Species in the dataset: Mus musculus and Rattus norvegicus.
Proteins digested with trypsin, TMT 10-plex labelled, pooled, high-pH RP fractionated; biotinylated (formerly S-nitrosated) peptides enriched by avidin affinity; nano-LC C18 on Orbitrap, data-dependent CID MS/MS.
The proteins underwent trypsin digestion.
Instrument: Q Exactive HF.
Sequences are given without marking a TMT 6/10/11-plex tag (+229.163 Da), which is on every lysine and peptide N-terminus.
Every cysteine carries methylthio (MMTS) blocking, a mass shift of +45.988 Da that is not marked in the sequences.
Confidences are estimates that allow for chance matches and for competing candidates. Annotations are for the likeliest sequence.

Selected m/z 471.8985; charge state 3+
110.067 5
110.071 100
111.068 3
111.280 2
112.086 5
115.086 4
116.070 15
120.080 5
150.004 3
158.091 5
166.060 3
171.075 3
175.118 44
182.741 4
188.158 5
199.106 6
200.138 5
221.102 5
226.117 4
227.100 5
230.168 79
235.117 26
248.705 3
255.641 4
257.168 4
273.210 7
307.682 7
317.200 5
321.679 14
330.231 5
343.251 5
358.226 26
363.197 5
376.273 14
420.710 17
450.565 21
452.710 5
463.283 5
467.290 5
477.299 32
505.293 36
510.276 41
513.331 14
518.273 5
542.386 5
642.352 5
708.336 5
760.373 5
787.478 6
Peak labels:
  175.118 y1 +R
  510.276 y4 +PHT
  255.641 y4 2+
  358.226 b2 +AG
  505.293 b3 +F
  642.352 b4 +H
  321.679 b4 2+
  452.710 b6 2+ +M[Oxidation]D
  158.091 y1-NH3
  708.336 y6-CH4SO
  273.210 a1
  330.231 a2
  477.299 a3
  450.565 parent-CH4SO 3+
  235.117 PH internal
  110.071 imm H
  112.086 imm R-NH3
  120.080 imm F
  230.168 whole tag
Proposed peptides: {"AGFHM[Oxidation]DPHTR": "95%"}
PTMs: oxidation on M5
Mass error: -6.0 ppm
Intensity explained: 73%
Backbone bonds with an ion: 5 of 9
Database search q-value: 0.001
Precursor neutral mass: 1412.674 Da
Order not fixed by the main ion series: A1-G2, M5-D6, P7-T9